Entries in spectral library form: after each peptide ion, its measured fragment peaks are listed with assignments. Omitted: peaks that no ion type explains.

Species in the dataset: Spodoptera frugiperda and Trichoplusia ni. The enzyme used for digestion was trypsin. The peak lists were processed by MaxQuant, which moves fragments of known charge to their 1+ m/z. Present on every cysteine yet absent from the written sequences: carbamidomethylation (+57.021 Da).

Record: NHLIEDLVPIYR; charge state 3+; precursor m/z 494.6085
110.071: 29 (immonium H)
136.076: 35 (immonium Y)
158.092: 34 (y1-NH3)
175.119: 208 (y1)
183.149: 131 (int(PI-CO))
199.180: 15 (int(LI-CO))
211.144: 73 (int(PI))
215.139: 23 (int(IE-CO))
227.175: 13 (int(LI))
235.082: 55 (b2-NH3)
243.134: 19 (int(IE))
245.077: 13 (int(ED))
252.109: 261 (b2)
320.171: 12 (y2-H2O)
321.155: 87 (y2-NH3)
338.182: 126 (y2)
348.165: 41 (b3-NH3)
365.193: 257 (b3)
374.205: 16 (int(PIY))
434.241: 11 (y3-NH3)
451.266: 128 (y3)
461.249: 19 (b4-NH3)
478.277: 100 (b4)
530.310: 11 (y4-H2O)
531.292: 56 (y4-NH3)
548.319: 1000 (y4)
607.320: 30 (b5)
630.356: 200 (y5-NH3)
647.388: 29 (y5)
704.335: 12 (b6-H2O)
705.319: 53 (b6-NH3)
722.346: 296 (b6)
743.440: 437 (y6-NH3)
807.436: 40 (a7)
835.430: 100 (b7)
Confidence: confident, 99%

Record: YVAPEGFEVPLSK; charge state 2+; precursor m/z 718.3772
120.081: 95 (immonium F)
129.102: 141 (y1-H2O)
130.086: 69 (y1-NH3)
136.076: 637 (immonium Y)
141.102: 115 (int(AP-CO))
147.113: 126 (y1)
169.097: 103 (int(AP))
173.129: 82 (int(LS-CO))
183.149: 56 (int(PL-CO))
199.108: 213 (int(PE-CO))
201.124: 55 (int(LS))
205.098: 38 (int(GF))
211.144: 55 (int(PL))
216.134: 64 (y2-H2O)
227.103: 232 (int(PE))
234.145: 250 (y2)
235.144: 1000 (a2)
245.132: 29 (b2-H2O)
263.139: 724 (b2)
277.118: 33 (int(FE))
284.125: 138 (int(PEG))
298.141: 53 (int(APE))
298.176: 77 (int(PLS))
334.139: 67 (int(EGF))
334.177: 81 (b3)
347.229: 36 (y3)
355.164: 31 (int(APEG))
426.271: 67 (y4-H2O)
431.193: 73 (int(PEGF))
433.208: 32 (int(GFEV))
444.282: 918 (y4)
543.352: 129 (y5)
560.236: 162 (int(PEGFE))
587.317: 31 (y11++)
659.303: 177 (int(PEGFEV))
672.392: 89 (y6)
819.466: 46 (y7)
876.483: 310 (y8)
987.518: 33 (y9-H2O)
1005.525: 173 (y9)
1102.578: 548 (y10)
1173.615: 89 (y11)
Confidence: confident, 99%

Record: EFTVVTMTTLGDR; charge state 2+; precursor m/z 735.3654
120.081: 757 (immonium F)
158.092: 71 (y1-NH3)
173.129: 293 (int(TV-CO))
175.119: 740 (y1)
187.144: 95 (int(TL-CO))
201.123: 302 (int(TV))
215.139: 72 (int(TL))
249.123: 555 (a2)
259.108: 329 (b2-H2O)
277.118: 291 (b2)
332.162: 70 (int(VTM))
347.168: 94 (y3)
360.155: 642 (b3-H2O)
378.166: 377 (b3)
431.229: 153 (int(VVTM))
459.224: 185 (b4-H2O)
460.250: 69 (y4)
477.237: 64 (b4)
561.296: 119 (y5)
662.347: 256 (y6)
793.387: 324 (y7)
876.424: 72 (y8-H2O)
894.434: 1000 (y8)
975.490: 90 (y9-H2O)
993.503: 870 (y9)
1092.572: 231 (y10)
Confidence: confident, 99%